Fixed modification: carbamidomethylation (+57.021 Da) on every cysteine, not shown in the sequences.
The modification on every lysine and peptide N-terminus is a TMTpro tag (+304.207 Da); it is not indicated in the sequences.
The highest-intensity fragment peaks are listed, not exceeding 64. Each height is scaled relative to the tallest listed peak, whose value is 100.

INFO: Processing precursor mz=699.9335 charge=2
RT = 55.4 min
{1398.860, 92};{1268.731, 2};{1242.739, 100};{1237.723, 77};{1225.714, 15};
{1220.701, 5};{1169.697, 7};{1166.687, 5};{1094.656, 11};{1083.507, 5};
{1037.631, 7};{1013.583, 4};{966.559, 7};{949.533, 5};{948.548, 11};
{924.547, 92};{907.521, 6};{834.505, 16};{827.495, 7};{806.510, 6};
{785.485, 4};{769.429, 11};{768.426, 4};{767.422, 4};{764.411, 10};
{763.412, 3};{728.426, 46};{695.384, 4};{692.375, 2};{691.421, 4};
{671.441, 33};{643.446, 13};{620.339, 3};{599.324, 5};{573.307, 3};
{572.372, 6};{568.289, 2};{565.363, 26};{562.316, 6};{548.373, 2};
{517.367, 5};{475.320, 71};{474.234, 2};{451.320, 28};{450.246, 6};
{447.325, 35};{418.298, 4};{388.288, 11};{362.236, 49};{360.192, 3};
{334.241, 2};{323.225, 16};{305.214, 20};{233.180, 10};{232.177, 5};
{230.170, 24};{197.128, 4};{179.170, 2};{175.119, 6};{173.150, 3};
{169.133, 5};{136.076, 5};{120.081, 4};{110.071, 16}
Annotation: 451.32: y(1) +K, 565.36: y(2) +N, 728.43: y(3) +Y, 827.50: y(4) +V, 924.55: y(5) +P, 1037.63: y(6) +L, 362.24: b(1) +G, 475.32: b(2) +L, 572.37: b(3) +P, 671.44: b(4) +V, 834.51: b(5) +Y, 948.55: b(6) +N, 907.52: y(5)-NH3, 334.24: a(1), 447.33: a(2), 643.45: a(4), 806.51: a(5), 691.42: precursor-NH3^2+, 1398.86: precursor, 169.13: int(PV-CO), 197.13: int(PV), 360.19: int(PVY), 474.23: int(PVYN), 136.08: imm Y, 305.21: tag ion
Best candidate: GLPVYNK - very high, 99%
Mass error: -0.2 ppm
Explained intensity: 59%
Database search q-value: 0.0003
Measured neutral mass: 1397.852 Da

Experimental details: The sample was taken from Rattus norvegicus. Experimental condition: material: hippocampus; time: young adult (8 weeks old at start); tmt mix: ethanol gavage and water gavage rats; fraction: 15. For digestion, trypsin was used. Which instrument? Q Exactive HF.